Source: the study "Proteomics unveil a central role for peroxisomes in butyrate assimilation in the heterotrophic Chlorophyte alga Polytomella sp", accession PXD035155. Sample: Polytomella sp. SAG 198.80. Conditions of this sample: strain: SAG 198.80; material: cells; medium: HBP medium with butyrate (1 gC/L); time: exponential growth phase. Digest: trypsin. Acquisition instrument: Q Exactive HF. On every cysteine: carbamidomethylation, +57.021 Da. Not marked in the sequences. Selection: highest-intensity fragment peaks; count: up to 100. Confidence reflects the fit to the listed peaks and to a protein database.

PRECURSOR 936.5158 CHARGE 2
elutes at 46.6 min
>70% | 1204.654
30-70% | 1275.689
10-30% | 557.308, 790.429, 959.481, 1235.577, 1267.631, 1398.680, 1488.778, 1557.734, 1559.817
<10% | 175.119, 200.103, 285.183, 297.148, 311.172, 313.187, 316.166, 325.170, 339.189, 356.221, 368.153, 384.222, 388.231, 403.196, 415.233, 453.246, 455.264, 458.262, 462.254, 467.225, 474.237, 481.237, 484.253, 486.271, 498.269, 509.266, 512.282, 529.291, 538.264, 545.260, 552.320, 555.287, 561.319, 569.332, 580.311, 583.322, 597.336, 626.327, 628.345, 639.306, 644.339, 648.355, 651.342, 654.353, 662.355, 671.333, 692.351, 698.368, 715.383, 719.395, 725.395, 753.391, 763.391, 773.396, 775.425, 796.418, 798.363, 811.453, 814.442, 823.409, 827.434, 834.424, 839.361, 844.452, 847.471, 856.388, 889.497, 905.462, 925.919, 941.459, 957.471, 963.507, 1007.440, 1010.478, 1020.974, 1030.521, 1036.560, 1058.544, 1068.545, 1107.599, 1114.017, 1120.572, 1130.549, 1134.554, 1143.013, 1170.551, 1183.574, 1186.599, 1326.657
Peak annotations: b3 200.103 | b4 313.187 | internal-PAF 316.166 | b5 384.222 | internal-PAFV 415.233 | y4 462.254 | b6-NH3 481.237 | internal-PAFVA 486.271 | b6 498.269 | internal-PAFVAA 557.308 | y5 561.319 | b7-NH3 580.311 | b7 597.336 | y6 648.355 | b8-NH3 651.342 | y7 719.395 | y8-NH3 773.396 | y8 790.429 | y9 889.497 | y10 1036.560 | y11 1107.599 | y12 1204.654 | y13 1275.689 | y16 1559.817
Putative IDs:
1. AAGIANVAPAFVAASVTDVK [0.99]
Modified residues: none
Elemental formula: C84H138N22O26
Calculated monoisotopic mass: 1871.0153 Da
Precursor error: +1.0 ppm
Cleavages seen: 14 of 19
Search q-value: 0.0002
Protein match: Sulphur transport domain-containing protein (PPAR00522_LOCUS16368, A0A7S0VCB4)
Protein positions: 149-168
Precursor neutral mass: 1871.017 Da
Order not shown by the fragments: A1-G3, T17-K20